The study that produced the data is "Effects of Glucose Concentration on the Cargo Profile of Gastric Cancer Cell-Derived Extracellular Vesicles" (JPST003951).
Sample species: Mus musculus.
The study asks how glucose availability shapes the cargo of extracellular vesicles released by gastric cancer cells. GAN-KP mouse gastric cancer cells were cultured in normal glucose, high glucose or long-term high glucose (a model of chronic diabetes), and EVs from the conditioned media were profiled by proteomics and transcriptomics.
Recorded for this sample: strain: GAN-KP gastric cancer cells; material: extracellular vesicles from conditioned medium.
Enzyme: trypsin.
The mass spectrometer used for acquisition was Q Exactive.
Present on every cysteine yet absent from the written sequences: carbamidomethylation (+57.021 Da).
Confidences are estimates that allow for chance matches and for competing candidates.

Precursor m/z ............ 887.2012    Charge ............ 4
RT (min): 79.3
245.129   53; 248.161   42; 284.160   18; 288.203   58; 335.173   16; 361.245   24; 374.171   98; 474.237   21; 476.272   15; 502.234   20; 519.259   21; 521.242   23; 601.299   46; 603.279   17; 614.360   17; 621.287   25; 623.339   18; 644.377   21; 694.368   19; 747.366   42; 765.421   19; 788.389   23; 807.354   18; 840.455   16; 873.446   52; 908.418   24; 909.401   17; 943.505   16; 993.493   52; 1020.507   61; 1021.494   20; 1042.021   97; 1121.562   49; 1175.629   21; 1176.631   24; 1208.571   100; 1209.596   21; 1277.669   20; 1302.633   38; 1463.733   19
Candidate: ANYGLVEPVPFEFPPMSAHWTPEALAAFDLTK, 90%
PTMs: none | Mass error: +10.7 ppm | Intensity explained: 47% | Bond coverage: 12 of 31 | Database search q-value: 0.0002 | Neutral mass: 3544.776 Da
Labelled peaks: y2 248.161 | y3 361.245 | int. PFE 374.171 | y4 476.272 | b5-NH3 502.234 | b5 519.259 | int. PFEF 521.242 | b6-NH3 601.299 | y5 623.339 | y6 694.368 | b7 747.366 | y7 765.421 | b9 943.505 | y18^2 993.493 | y19^2 1042.021 | y11 1175.629 | y11+i 1176.631 | b13 1463.733